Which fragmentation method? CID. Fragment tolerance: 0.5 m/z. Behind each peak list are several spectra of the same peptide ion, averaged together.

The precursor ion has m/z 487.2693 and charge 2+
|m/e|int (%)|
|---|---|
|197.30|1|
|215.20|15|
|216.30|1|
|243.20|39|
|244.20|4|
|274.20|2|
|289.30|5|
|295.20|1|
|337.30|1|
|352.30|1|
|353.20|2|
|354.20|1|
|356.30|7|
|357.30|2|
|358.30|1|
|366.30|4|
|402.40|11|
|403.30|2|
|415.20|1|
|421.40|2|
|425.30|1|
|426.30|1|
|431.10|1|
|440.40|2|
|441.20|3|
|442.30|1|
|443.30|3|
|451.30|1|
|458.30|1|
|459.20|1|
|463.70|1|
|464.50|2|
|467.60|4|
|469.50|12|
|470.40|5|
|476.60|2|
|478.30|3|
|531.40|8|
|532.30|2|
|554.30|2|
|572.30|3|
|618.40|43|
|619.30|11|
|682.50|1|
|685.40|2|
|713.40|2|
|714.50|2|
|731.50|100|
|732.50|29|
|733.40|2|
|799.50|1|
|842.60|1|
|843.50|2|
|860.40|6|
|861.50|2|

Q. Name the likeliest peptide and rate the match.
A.
- LEITDINR, probability 99%

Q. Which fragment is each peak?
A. 215.20 a2, 243.20 b2, 289.30 y2, 356.30 b3, 357.30 b3 M+1, 366.30 y6²⁺, 402.40 y3, 403.30 y3 M+1, 478.30 parent-H2O²⁺, 554.30 b5-H2O, 572.30 b5, 618.40 y5, 619.30 y5 M+1, 685.40 b6, 731.50 y6, 732.50 y6 M+1, 860.40 y7, 861.50 y7 M+1

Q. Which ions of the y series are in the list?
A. y2, y3, y5, y6 and y7.

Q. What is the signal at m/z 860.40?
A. Ion: y7. m/z: 860.40. Corresponds to the last 7 residues (EITDINR), charge 1+.

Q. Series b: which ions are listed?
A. b2, b3, b5 and b6.